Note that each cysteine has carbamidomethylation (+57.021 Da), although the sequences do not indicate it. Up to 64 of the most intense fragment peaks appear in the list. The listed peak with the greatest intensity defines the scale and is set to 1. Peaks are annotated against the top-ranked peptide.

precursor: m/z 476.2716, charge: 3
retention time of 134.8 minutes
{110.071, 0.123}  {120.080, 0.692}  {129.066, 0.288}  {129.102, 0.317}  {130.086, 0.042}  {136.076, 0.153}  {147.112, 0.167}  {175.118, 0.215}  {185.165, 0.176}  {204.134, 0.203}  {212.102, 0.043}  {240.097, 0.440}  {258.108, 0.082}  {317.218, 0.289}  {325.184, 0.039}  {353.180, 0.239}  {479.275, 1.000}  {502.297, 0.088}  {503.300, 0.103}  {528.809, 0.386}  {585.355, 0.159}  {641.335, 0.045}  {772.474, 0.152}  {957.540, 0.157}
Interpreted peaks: 147.11 = y1+ +K; 204.13 = y2+ +G; 317.22 = y3+ +I; 772.47 = y7+; 957.54 = y9+ +GQ; 479.28 = y9++; 528.81 = y10++ +V; 585.36 = y11++ +L; 258.11 = b2+ +EQ; 129.10 = y1-H2O+; 130.09 = y1-NH3+; 240.10 = b2-H2O+; 353.18 = b3-H2O+
Candidate: EQLVGQALRDIGK - very high
Elemental formula: C61H107N19O20 | Calculated mass: 1425.7940 Da | Error: -0.7 ppm | Matched intensity: 65% | Protein match: Lipid A biosynthesis lauroyl acyltransferase (PP_0063, Q88RR6) | Protein positions: 63-75 | Order not shown by the fragments: E1-Q2, G5-Q6, A7-D10

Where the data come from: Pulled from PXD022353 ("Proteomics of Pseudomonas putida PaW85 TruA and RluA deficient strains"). This sample is of Pseudomonas putida KT2440 origin. Sample conditions: strain: PaW85 (KT2440 isogenic); material: whole cells; genotype: rluA deletion; medium: M9 glucose + casamino acids; time: mid-log phase. Protease: trypsin. Measurements were performed with LTQ Orbitrap XL as the instrument.